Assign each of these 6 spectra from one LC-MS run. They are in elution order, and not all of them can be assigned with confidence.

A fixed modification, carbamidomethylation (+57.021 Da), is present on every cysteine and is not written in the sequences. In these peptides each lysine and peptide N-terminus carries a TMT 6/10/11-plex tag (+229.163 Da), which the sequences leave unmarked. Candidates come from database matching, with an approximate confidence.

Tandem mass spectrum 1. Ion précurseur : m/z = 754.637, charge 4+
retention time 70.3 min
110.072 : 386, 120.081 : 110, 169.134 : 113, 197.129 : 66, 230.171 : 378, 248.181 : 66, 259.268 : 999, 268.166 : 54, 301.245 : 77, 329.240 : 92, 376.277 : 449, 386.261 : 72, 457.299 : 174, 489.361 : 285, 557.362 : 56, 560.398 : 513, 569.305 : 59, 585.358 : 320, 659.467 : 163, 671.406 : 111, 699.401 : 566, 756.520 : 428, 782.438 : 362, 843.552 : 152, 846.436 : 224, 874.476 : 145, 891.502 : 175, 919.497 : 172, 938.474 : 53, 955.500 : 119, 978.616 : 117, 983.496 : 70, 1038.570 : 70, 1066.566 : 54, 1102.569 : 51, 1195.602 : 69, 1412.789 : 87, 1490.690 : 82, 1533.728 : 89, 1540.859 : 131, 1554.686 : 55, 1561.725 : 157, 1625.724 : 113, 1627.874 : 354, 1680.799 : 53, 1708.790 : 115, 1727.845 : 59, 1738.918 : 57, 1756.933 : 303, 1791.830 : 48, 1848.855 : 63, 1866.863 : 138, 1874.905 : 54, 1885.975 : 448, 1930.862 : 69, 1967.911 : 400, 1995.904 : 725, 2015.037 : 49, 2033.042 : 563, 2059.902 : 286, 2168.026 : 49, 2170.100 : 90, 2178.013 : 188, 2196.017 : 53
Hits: none found

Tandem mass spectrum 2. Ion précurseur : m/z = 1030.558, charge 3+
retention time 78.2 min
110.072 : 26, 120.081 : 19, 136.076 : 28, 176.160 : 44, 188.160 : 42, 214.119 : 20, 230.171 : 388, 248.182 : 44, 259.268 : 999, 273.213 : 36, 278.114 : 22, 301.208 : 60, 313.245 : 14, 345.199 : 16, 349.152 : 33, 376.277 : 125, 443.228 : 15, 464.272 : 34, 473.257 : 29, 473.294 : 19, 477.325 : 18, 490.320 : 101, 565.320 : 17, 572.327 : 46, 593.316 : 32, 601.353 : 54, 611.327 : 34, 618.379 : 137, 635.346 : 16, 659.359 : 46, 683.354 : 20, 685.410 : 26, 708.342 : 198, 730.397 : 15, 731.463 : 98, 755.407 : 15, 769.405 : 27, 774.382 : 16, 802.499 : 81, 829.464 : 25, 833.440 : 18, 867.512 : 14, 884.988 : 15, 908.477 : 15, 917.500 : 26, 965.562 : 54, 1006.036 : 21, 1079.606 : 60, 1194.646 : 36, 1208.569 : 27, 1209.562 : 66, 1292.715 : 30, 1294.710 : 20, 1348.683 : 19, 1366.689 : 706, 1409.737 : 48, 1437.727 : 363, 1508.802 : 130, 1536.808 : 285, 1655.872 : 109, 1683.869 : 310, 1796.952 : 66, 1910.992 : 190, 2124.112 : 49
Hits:
1. AYEN(+0.98)KEGDAVFINVNYAIQNK via the M+1 peak (90%)
Mods: deamidation on N4; Monoisotopic mass: 3087.6486 Da; Intensity explained: 70%; Backbone bonds with an ion: 18 of 20; Protein's organism: Bacillus subtilis
Ions assigned:
110.072 : 26 <n/a>, 120.081 : 19 <immonium F>, 136.076 : 28 <immonium Y>, 176.160 : 44 <n/a>, 188.160 : 42 <n/a>, 214.119 : 20 <internal-NV>, 230.171 : 388 <whole tag>, 248.182 : 44 <n/a>, 259.268 : 999 <n/a>, 273.213 : 36 <a1>, 278.114 : 22 <internal-NY>, 301.208 : 60 <b1>, 313.245 : 14 <n/a>, 345.199 : 16 <n/a>, 349.152 : 33 <internal-NYA>, 376.277 : 125 <y1>, 443.228 : 15 <n/a>, 464.272 : 34 <b2>, 473.257 : 29 <n/a>, 473.294 : 19 <y2-NH3>, 477.325 : 18 <n/a>, 490.320 : 101 <y2>, 565.320 : 17 <a3>, 572.327 : 46 <n/a>, 593.316 : 32 <b3>, 601.353 : 54 <y3-NH3>, 611.327 : 34 <n/a>, 618.379 : 137 <y3>, 635.346 : 16 <n/a>, 659.359 : 46 <internal-N(+0.98)KEG>, 683.354 : 20 <n/a>, 685.410 : 26 <n/a>, 708.342 : 198 <b4>, 730.397 : 15 <n/a>, 731.463 : 98 <y4>, 755.407 : 15 <n/a>, 769.405 : 27 <n/a>, 774.382 : 16 <n/a>, 802.499 : 81 <y5>, 829.464 : 25 <n/a>, 833.440 : 18 <b11-H2O^2+>, 867.512 : 14 <n/a>, 884.988 : 15 <n/a>, 908.477 : 15 <n/a>, 917.500 : 26 <n/a>, 965.562 : 54 <y6>, 1006.036 : 21 <n/a>, 1079.606 : 60 <y7>, 1194.646 : 36 <b6>, 1208.569 : 27 <n/a>, 1209.562 : 66 <n/a>, 1292.715 : 30 <y9>, 1294.710 : 20 <n/a>, 1348.683 : 19 <b8-H2O>, 1366.689 : 706 <b8>, 1409.737 : 48 <a9>, 1437.727 : 363 <b9>, 1508.802 : 130 <a10>, 1536.808 : 285 <b10>, 1655.872 : 109 <a11>, 1683.869 : 310 <b11>, 1796.952 : 66 <b12>, 1910.992 : 190 <b13>, 2124.112 : 49 <b15>

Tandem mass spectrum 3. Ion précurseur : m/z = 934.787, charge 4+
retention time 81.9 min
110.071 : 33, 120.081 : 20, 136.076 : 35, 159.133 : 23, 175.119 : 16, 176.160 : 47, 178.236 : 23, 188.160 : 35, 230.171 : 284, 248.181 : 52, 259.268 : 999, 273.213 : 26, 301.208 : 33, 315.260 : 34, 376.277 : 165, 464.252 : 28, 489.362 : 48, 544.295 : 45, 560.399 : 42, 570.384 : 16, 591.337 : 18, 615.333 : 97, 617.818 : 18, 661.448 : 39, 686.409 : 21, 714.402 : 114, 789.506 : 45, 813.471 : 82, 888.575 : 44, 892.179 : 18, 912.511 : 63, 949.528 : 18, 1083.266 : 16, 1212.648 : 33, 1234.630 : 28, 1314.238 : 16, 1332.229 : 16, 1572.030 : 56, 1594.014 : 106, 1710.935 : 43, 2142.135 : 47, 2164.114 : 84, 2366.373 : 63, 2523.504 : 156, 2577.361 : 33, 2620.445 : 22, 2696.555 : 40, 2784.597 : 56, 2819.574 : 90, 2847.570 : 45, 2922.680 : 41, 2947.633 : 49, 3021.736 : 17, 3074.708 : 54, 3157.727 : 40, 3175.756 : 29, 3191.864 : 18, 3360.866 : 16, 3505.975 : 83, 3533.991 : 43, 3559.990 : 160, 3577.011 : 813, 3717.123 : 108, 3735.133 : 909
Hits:
1. AGGEAVVVQGDVTKEEDVKNIVQTAIK + a sodium ion in place of a proton (+21.982 Da) (site open) (90%)
Protein's organism: Bacillus subtilis
Ions assigned:
110.071 : 33 <n/a>, 120.081 : 20 <n/a>, 136.076 : 35 <n/a>, 159.133 : 23 <n/a>, 175.119 : 16 <n/a>, 176.160 : 47 <n/a>, 178.236 : 23 <n/a>, 188.160 : 35 <n/a>, 230.171 : 284 <whole tag>, 248.181 : 52 <n/a>, 259.268 : 999 <n/a>, 273.213 : 26 <a1>, 301.208 : 33 <b1>, 315.260 : 34 <n/a>, 376.277 : 165 <y1>, 464.252 : 28 <n/a>, 489.362 : 48 <y2>, 544.295 : 45 <b4>, 560.399 : 42 <y3>, 570.384 : 16 <n/a>, 591.337 : 18 <n/a>, 615.333 : 97 <b5>, 617.818 : 18 <n/a>, 661.448 : 39 <y4>, 686.409 : 21 <a6>, 714.402 : 114 <b6>, 789.506 : 45 <y5>, 813.471 : 82 <b7>, 888.575 : 44 <y6>, 892.179 : 18 <n/a>, 912.511 : 63 <n/a>, 949.528 : 18 <n/a>, 1083.266 : 16 <b25^3+>, 1212.648 : 33 <b11>, 1234.630 : 28 <n/a>, 1314.238 : 16 <n/a>, 1332.229 : 16 <n/a>, 1572.030 : 56 <y10>, 1594.014 : 106 <n/a>, 1710.935 : 43 <n/a>, 2142.135 : 47 <n/a>, 2164.114 : 84 <n/a>, 2366.373 : 63 <n/a>, 2523.504 : 156 <n/a>, 2577.361 : 33 <n/a>, 2620.445 : 22 <n/a>, 2696.555 : 40 <y18>, 2784.597 : 56 <n/a>, 2819.574 : 90 <n/a>, 2847.570 : 45 <n/a>, 2922.680 : 41 <n/a>, 2947.633 : 49 <b22>, 3021.736 : 17 <n/a>, 3074.708 : 54 <n/a>, 3157.727 : 40 <n/a>, 3175.756 : 29 <n/a>, 3191.864 : 18 <n/a>, 3360.866 : 16 <b26>, 3505.975 : 83 <n/a>, 3533.991 : 43 <n/a>, 3559.990 : 160 <n/a>, 3577.011 : 813 <n/a>, 3717.123 : 108 <n/a>, 3735.133 : 909 <n/a>

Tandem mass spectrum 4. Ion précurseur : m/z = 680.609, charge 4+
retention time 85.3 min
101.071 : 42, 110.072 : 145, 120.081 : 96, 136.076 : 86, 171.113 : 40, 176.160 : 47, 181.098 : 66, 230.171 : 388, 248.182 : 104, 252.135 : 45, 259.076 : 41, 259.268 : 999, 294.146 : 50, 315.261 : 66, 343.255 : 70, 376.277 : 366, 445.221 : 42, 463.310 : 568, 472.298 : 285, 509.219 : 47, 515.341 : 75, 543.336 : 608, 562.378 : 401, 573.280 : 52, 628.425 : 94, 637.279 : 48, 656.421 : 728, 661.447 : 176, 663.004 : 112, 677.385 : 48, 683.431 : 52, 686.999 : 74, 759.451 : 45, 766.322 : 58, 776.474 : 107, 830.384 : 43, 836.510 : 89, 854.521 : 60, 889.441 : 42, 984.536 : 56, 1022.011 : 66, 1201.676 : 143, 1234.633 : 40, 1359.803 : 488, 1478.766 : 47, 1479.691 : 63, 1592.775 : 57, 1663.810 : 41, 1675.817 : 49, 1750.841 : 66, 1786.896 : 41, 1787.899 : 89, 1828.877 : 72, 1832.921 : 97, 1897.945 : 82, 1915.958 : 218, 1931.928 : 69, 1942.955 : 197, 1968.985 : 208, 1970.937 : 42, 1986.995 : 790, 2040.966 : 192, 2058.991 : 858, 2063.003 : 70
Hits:
1. LEALPTATTLAEYSSQDVVSK and a calcium ion in place of two protons (+37.947 Da), position not fixed by the fragments (90%)
Protein's organism: Bacillus subtilis
Ions assigned:
101.071 : 42 <immonium Q>, 110.072 : 145 <n/a>, 120.081 : 96 <n/a>, 136.076 : 86 <immonium Y>, 171.113 : 40 <n/a>, 176.160 : 47 <n/a>, 181.098 : 66 <n/a>, 230.171 : 388 <whole tag>, 248.182 : 104 <n/a>, 252.135 : 45 <n/a>, 259.076 : 41 <n/a>, 259.268 : 999 <n/a>, 294.146 : 50 <n/a>, 315.261 : 66 <a1>, 343.255 : 70 <b1>, 376.277 : 366 <y1>, 445.221 : 42 <n/a>, 463.310 : 568 <y2>, 472.298 : 285 <b2>, 509.219 : 47 <n/a>, 515.341 : 75 <a3>, 543.336 : 608 <b3>, 562.378 : 401 <y3>, 573.280 : 52 <n/a>, 628.425 : 94 <a4>, 637.279 : 48 <n/a>, 656.421 : 728 <b4>, 661.447 : 176 <y4>, 663.004 : 112 <n/a>, 677.385 : 48 <n/a>, 683.431 : 52 <n/a>, 686.999 : 74 <n/a>, 759.451 : 45 <y5-NH3>, 766.322 : 58 <n/a>, 776.474 : 107 <y5>, 830.384 : 43 <n/a>, 836.510 : 89 <b6-H2O>, 854.521 : 60 <b6>, 889.441 : 42 <n/a>, 984.536 : 56 <n/a>, 1022.011 : 66 <n/a>, 1201.676 : 143 <n/a>, 1234.633 : 40 <n/a>, 1359.803 : 488 <n/a>, 1478.766 : 47 <b12>, 1479.691 : 63 <y11>, 1592.775 : 57 <y12>, 1663.810 : 41 <n/a>, 1675.817 : 49 <y13-H2O>, 1750.841 : 66 <n/a>, 1786.896 : 41 <n/a>, 1787.899 : 89 <n/a>, 1828.877 : 72 <n/a>, 1832.921 : 97 <n/a>, 1897.945 : 82 <n/a>, 1915.958 : 218 <n/a>, 1931.928 : 69 <n/a>, 1942.955 : 197 <n/a>, 1968.985 : 208 <n/a>, 1970.937 : 42 <n/a>, 1986.995 : 790 <n/a>, 2040.966 : 192 <b17-H2O>, 2058.991 : 858 <b17>, 2063.003 : 70 <n/a>

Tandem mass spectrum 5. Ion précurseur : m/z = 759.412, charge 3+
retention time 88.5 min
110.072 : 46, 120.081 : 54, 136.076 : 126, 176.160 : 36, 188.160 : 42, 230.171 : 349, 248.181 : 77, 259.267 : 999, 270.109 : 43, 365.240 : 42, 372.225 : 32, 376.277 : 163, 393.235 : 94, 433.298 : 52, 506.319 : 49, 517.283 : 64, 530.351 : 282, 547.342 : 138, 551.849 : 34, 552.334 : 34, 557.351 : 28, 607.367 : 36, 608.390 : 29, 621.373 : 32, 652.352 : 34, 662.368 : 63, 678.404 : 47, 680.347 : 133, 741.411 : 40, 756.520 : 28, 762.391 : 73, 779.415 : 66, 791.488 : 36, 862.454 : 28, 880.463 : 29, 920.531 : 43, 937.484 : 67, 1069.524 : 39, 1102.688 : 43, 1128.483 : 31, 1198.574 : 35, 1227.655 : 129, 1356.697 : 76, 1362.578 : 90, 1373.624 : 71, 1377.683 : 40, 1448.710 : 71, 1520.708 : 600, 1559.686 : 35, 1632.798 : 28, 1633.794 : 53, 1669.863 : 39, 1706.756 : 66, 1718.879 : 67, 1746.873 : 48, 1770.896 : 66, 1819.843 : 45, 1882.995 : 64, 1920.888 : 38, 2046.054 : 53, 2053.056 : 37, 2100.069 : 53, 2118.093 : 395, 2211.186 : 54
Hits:
1. YLTALEEGNYDIIPGK with a sodium ion in place of a proton (+21.982 Da) (unlocalised) (90%)
Ions assigned:
110.072 : 46 <n/a>, 120.081 : 54 <n/a>, 136.076 : 126 <immonium Y>, 176.160 : 36 <n/a>, 188.160 : 42 <n/a>, 230.171 : 349 <whole tag>, 248.181 : 77 <n/a>, 259.267 : 999 <n/a>, 270.109 : 43 <n/a>, 365.240 : 42 <a1>, 372.225 : 32 <n/a>, 376.277 : 163 <y1>, 393.235 : 94 <b1>, 433.298 : 52 <y2>, 506.319 : 49 <b2>, 517.283 : 64 <n/a>, 530.351 : 282 <y3>, 547.342 : 138 <n/a>, 551.849 : 34 <n/a>, 552.334 : 34 <n/a>, 557.351 : 28 <n/a>, 607.367 : 36 <b3>, 608.390 : 29 <n/a>, 621.373 : 32 <n/a>, 652.352 : 34 <n/a>, 662.368 : 63 <n/a>, 678.404 : 47 <b4>, 680.347 : 133 <n/a>, 741.411 : 40 <n/a>, 756.520 : 28 <y5>, 762.391 : 73 <n/a>, 779.415 : 66 <n/a>, 791.488 : 36 <b5>, 862.454 : 28 <n/a>, 880.463 : 29 <n/a>, 920.531 : 43 <b6>, 937.484 : 67 <n/a>, 1069.524 : 39 <n/a>, 1102.688 : 43 <n/a>, 1128.483 : 31 <n/a>, 1198.574 : 35 <n/a>, 1227.655 : 129 <y9>, 1356.697 : 76 <y10>, 1362.578 : 90 <n/a>, 1373.624 : 71 <n/a>, 1377.683 : 40 <n/a>, 1448.710 : 71 <n/a>, 1520.708 : 600 <b11>, 1559.686 : 35 <n/a>, 1632.798 : 28 <n/a>, 1633.794 : 53 <b12>, 1669.863 : 39 <y13>, 1706.756 : 66 <n/a>, 1718.879 : 67 <a13>, 1746.873 : 48 <b13>, 1770.896 : 66 <n/a>, 1819.843 : 45 <n/a>, 1882.995 : 64 <n/a>, 1920.888 : 38 <n/a>, 2046.054 : 53 <n/a>, 2053.056 : 37 <n/a>, 2100.069 : 53 <n/a>, 2118.093 : 395 <n/a>, 2211.186 : 54 <n/a>

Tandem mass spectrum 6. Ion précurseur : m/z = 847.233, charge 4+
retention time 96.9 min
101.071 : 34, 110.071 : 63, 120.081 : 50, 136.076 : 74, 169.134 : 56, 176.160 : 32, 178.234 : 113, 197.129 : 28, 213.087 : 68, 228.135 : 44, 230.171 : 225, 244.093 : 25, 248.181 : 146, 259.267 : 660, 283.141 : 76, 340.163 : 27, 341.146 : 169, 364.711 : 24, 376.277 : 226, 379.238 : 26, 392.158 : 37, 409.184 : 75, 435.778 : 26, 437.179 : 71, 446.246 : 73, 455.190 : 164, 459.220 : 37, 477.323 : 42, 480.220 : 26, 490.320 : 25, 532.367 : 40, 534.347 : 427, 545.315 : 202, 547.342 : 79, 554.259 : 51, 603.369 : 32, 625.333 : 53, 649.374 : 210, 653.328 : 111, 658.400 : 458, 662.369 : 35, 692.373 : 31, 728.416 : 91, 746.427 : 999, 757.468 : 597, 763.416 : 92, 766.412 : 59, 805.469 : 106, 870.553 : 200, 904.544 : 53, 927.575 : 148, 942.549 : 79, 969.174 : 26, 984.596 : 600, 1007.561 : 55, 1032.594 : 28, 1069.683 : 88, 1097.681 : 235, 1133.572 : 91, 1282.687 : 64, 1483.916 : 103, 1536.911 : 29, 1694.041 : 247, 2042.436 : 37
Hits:
1. SEVLVLGGIPGQGDVVLLQPDQPVPN(+0.98)GTK (99%)
Mods: deamidation on N26; Monoisotopic mass: 3384.8910 Da; Intensity explained: 67%; Backbone bonds with an ion: 15 of 28; Protein's organism: Bacillus subtilis
Ions assigned:
101.071 : 34 <immonium Q>, 110.071 : 63 <n/a>, 120.081 : 50 <n/a>, 136.076 : 74 <n/a>, 169.134 : 56 <internal-PV-CO>, 176.160 : 32 <n/a>, 178.234 : 113 <n/a>, 197.129 : 28 <internal-PV>, 213.087 : 68 <internal-PD>, 228.135 : 44 <internal-LGG>, 230.171 : 225 <whole tag>, 244.093 : 25 <internal-DQ>, 248.181 : 146 <n/a>, 259.267 : 660 <n/a>, 283.141 : 76 <internal-PGQ>, 340.163 : 27 <internal-PGQG>, 341.146 : 169 <internal-QPD>, 364.711 : 24 <y5-H2O^2+>, 376.277 : 226 <y1>, 379.238 : 26 <n/a>, 392.158 : 37 <n/a>, 409.184 : 75 <n/a>, 435.778 : 26 <n/a>, 437.179 : 71 <n/a>, 446.246 : 73 <b2>, 455.190 : 164 <internal-PGQGD>, 459.220 : 37 <n/a>, 477.323 : 42 <y2>, 480.220 : 26 <n/a>, 490.320 : 25 <n/a>, 532.367 : 40 <n/a>, 534.347 : 427 <y3>, 545.315 : 202 <b3>, 547.342 : 79 <n/a>, 554.259 : 51 <internal-PGQGDV>, 603.369 : 32 <n/a>, 625.333 : 53 <n/a>, 649.374 : 210 <y4>, 653.328 : 111 <n/a>, 658.400 : 458 <b4>, 662.369 : 35 <n/a>, 692.373 : 31 <n/a>, 728.416 : 91 <y5-H2O>, 746.427 : 999 <y5>, 757.468 : 597 <b5>, 763.416 : 92 <n/a>, 766.412 : 59 <n/a>, 805.469 : 106 <n/a>, 870.553 : 200 <b6>, 904.544 : 53 <n/a>, 927.575 : 148 <b7>, 942.549 : 79 <y7>, 969.174 : 26 <n/a>, 984.596 : 600 <b8>, 1007.561 : 55 <n/a>, 1032.594 : 28 <n/a>, 1069.683 : 88 <a9>, 1097.681 : 235 <b9>, 1133.572 : 91 <n/a>, 1282.687 : 64 <y10>, 1483.916 : 103 <n/a>, 1536.911 : 29 <n/a>, 1694.041 : 247 <n/a>, 2042.436 : 37 <n/a>

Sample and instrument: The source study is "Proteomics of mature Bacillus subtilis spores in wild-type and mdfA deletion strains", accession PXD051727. The origin of the sample is Bacillus subtilis PY79. The study asks how metabolic differentiation during sporulation, which depends on the mdfA (yjbA) gene, affects the proteome of mature Bacillus subtilis spores. Wild-type and mdfA deletion spores were labelled with two TMT10plex tags (129C and 130N), combined, and split into eight high-pH reversed-phase fractions. Spores lysed in 8 M urea, reduced with TCEP, alkylated with chloroacetamide, digested with LysC and trypsin, C18 desalted, TMT10plex labelled, high-pH reversed-phase fractionated into 8 fractions; nano-UPLC C18 with Orbitrap Fusion Lumos HCD data-dependent acquisition. The peptides come from proteins digested with trypsin.